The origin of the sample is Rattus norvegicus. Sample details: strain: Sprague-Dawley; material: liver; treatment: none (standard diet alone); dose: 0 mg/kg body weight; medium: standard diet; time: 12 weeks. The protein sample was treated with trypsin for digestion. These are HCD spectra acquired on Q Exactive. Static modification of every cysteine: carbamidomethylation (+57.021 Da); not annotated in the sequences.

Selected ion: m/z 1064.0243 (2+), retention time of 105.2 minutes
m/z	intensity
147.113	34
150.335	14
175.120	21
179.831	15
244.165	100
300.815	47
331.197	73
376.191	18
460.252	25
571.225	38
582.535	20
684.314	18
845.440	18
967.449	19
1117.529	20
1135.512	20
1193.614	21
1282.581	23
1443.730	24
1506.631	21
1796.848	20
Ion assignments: 147.113: y_1, 244.165: y_2, 331.197: y_3, 845.440: y_7, 1443.730: y_12, 571.225: b_6, 684.314: b_7, 1135.512: b_11, 1282.581: b_12, 1796.848: b_16, 1117.529: b_11-18
Best candidate: FN(+0.98)GGGHINHSIFWTNLSPK - moderate, 80%
Measured neutral mass: 2126.034 Da